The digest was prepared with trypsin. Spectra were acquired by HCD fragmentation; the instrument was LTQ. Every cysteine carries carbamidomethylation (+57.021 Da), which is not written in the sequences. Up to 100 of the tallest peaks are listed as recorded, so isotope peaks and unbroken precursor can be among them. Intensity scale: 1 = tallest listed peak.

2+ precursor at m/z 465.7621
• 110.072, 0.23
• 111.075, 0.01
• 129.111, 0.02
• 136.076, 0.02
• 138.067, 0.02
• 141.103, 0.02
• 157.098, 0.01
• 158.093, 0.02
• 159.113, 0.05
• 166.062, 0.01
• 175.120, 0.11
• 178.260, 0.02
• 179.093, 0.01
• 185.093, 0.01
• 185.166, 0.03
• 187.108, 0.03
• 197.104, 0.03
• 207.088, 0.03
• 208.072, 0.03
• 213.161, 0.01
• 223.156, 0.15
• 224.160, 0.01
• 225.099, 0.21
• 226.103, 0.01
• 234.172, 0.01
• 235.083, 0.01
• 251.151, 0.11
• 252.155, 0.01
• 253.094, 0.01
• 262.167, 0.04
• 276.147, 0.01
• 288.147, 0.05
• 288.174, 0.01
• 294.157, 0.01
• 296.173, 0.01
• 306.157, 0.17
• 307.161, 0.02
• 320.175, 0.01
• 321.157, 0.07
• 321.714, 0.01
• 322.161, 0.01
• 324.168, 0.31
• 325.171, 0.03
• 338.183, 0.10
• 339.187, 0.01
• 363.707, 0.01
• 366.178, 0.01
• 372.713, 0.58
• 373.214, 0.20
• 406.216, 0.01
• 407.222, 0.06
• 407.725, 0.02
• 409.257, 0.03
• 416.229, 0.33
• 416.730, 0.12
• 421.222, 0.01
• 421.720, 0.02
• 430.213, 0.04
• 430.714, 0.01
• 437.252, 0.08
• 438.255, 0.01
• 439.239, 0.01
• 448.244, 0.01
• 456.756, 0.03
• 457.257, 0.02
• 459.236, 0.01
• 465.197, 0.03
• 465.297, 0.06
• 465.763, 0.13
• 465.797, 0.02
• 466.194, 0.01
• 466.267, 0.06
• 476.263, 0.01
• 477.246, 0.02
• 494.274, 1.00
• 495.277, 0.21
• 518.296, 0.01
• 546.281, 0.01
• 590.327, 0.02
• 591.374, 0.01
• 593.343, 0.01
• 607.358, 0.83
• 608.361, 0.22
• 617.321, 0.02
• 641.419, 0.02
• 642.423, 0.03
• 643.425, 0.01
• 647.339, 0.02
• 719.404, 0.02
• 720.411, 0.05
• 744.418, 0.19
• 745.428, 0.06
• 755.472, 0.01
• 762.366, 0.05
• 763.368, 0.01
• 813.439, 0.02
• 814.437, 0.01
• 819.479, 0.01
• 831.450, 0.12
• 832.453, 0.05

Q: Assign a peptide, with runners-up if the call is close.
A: VSHIGVYR, firm

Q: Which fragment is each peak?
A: 110.072 [imm H] | 111.075 [imm H isotope] | 136.076 [imm Y] | 157.098 [int GV] | 158.093 [y1-NH3] | 159.113 [a2] | 175.120 [y1] | 187.108 [b2] | 197.104 [int SH-CO] | 207.088 [int SH-H2O] | 223.156 [int HI-CO] | 224.160 [int HI-CO isotope] | 225.099 [int SH] | 226.103 [int SH isotope] | 251.151 [int HI] | 252.155 [int HI isotope] | 296.173 [a3] | 306.157 [b3-H2O] | 307.161 [b3-H2O isotope] | 320.175 [y2-H2O] | 321.157 [y2-NH3] | 322.161 [y2-NH3 isotope] | 324.168 [b3] | 325.171 [b3 isotope] | 338.183 [y2] | 339.187 [y2 isotope] | 372.713 [y6++] | 373.214 [y6++ isotope] | 407.222 [y7-H2O++] | 407.725 [y7-H2O++ isotope] | 409.257 [a4] | 416.229 [y7++] | 416.730 [y7++ isotope] | 437.252 [b4] | 438.255 [b4 isotope] | 456.756 [precursor-H2O++] | 457.257 [precursor-H2O++ isotope] | 465.763 [precursor++] | 466.267 [precursor++ isotope] | 476.263 [b5-H2O] | 477.246 [y4-NH3] | 494.274 [b5] | 495.277 [b5 isotope] | 590.327 [y5-NH3] | 593.343 [b6] | 607.358 [y5] | 608.361 [y5 isotope] | 744.418 [y6] | 745.428 [y6 isotope] | 813.439 [y7-H2O] | 814.437 [y7-H2O isotope] | 831.450 [y7] | 832.453 [y7 isotope]